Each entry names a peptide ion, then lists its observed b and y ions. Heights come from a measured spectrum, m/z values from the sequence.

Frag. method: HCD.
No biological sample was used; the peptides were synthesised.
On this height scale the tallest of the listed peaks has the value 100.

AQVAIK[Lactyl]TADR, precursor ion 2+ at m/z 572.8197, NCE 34
175.12=24 (y1)
200.10=85 (b2)
290.15=3 (y2)
299.17=23 (b3)
331.68=1 (y5²⁺)
342.21=1 (b6²⁺)
361.18=5 (y3)
370.21=8 (b4)
388.22=4 (y6²⁺)
423.74=1 (y7²⁺)
462.23=22 (y4)
473.27=1 (y8²⁺)
483.29=1 (b5)
662.35=46 (y5)
775.43=44 (y6)
846.47=100 (y7)
945.54=84 (y8)
970.52=1 (b9)

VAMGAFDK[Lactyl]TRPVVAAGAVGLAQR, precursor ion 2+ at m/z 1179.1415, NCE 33
171.11=9 (b2)
175.12=39 (y1)
544.32=7 (y5)
682.91=7 (y14²⁺)
722.88=9 (b13²⁺)
771.45=7 (y8)
822.43=6 (b16²⁺)
833.49=100 (y16²⁺)
842.48=13 (y9)
913.52=13 (y10)
1012.59=7 (y11)
1028.57=6 (y20²⁺)
1149.57=16 (b10)
1208.71=68 (y13)
1714.89=7 (b17)

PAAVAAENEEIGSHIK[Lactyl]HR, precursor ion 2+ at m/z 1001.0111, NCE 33
169.10=36 (b2)
175.12=42 (y1)
240.13=100 (b3)
312.18=13 (y2)
339.20=46 (b4)
410.24=28 (b5)
481.28=16 (b6)
512.29=32 (y3)
610.32=15 (b7)
762.44=28 (y5)
831.91=13 (y14²⁺)
906.49=52 (y7)
1019.57=30 (y8)
1148.62=26 (y9)
1277.66=10 (y10)
1391.70=42 (y11)
1520.75=28 (y12)
1591.78=44 (y13)
1662.82=36 (y14)

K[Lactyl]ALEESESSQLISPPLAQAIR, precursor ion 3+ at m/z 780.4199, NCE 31
272.16=30 (b2)
288.20=2 (y2)
359.24=2 (y3)
384.74=18 (y7²⁺)
385.24=28 (b3)
430.21=20 (b7²⁺)
433.27=76 (y8²⁺)
473.72=8 (b8²⁺)
476.78=4 (y9²⁺)
487.30=3 (y4)
514.29=20 (b4)
558.34=10 (y5)
581.27=9 (b10²⁺)
637.81=7 (b11²⁺)
643.33=13 (b5)
671.42=7 (y6)
730.36=11 (b6)
737.87=2 (b13²⁺)
768.47=30 (y7)
786.39=3 (b14²⁺)
848.97=2 (y16²⁺)
859.40=24 (b7)
865.53=88 (y8)
891.46=1 (b16²⁺)
926.98=1 (b17²⁺)
946.44=6 (b8)
952.56=100 (y9)
991.01=1 (b18²⁺)
1065.64=38 (y10)
1161.53=15 (b10)
1178.73=10 (y11)
1274.61=8 (b11)
1609.89=1 (y15)

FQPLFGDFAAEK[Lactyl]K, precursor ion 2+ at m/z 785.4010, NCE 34
147.11=11 (y1)
276.13=57 (b2)
347.23=41 (y2)
373.19=4 (b3)
476.27=15 (y3)
486.27=2 (b4)
547.31=28 (y4)
599.31=1 (y10²⁺)
618.35=21 (y5)
647.84=21 (y11²⁺)
765.41=30 (y6)
880.44=11 (y7)
937.46=55 (y8)
1084.53=100 (y9)
1197.61=28 (y10)
1294.67=97 (y11)